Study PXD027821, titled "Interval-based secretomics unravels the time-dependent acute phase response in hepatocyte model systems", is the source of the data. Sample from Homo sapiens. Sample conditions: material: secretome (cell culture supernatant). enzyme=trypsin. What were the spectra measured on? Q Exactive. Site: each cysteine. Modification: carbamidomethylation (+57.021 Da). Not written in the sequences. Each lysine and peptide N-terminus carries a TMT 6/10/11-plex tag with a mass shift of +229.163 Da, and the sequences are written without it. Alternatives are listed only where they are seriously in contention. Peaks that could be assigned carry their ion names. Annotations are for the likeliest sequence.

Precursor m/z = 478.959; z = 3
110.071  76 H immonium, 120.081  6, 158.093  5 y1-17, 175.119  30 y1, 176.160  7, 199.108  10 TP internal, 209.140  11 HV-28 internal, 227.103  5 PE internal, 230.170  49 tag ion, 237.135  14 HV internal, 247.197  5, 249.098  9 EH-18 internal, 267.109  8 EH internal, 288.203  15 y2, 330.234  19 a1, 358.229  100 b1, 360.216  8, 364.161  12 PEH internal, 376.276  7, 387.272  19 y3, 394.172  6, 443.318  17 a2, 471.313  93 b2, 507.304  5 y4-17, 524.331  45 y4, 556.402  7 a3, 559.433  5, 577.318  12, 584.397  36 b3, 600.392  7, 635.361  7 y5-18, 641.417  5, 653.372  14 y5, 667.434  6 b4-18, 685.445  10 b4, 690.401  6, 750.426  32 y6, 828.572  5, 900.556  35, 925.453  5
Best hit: QLLTPEHVLR
Confidence: near certain
Modifications: only the fixed ones | Formula: C62[13C]4H112N17[15N]O17 | Theoretical neutral mass: 1433.8557 Da | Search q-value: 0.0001 | From protein: Agrin (AGRN, O00468) | Protein positions: 1801-1810 | Order not shown by the fragments: none